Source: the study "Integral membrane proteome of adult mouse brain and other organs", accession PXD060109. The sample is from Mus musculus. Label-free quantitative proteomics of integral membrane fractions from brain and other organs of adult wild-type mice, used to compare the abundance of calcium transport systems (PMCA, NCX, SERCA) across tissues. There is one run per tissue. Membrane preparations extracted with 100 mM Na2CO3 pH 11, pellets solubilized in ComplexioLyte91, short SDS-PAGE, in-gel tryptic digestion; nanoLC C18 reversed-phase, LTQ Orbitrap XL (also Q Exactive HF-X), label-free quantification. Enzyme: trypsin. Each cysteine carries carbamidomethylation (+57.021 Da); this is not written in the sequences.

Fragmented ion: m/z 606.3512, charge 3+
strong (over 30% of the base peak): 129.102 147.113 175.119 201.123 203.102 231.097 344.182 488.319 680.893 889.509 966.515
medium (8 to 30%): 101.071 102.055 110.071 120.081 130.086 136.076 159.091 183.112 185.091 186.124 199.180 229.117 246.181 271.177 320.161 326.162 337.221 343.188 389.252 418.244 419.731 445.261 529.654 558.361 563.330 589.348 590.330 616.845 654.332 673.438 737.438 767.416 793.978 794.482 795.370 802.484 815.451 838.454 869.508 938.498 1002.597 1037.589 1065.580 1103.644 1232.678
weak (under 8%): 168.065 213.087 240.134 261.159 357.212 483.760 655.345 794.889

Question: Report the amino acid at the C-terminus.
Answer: R = arginine.

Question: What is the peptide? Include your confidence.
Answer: TELLKETISEGKVTLR
Est. probability: 0.99

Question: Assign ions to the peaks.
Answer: y1 at 175.119; y3 at 389.252; y4 at 488.319; y6 at 673.438; y6²⁺ at 337.221; y7 at 802.484; y8 at 889.509; y8²⁺ at 445.261; y9 at 1002.597; y10 at 1103.644; y11 at 1232.678; y11²⁺ at 616.845; y12²⁺ at 680.893; y13²⁺ at 737.438; y14²⁺ at 793.978; y14³⁺ at 529.654; b2 at 231.097; b3 at 344.182; b7 at 815.451; y2-NH3 at 271.177; y3-H2O²⁺ at 186.124; b2-H2O at 213.087; a2 at 203.102; internal-IS-H2O at 183.112; internal-IS at 201.123; imm. E at 102.055; y14²⁺ M+1 at 794.482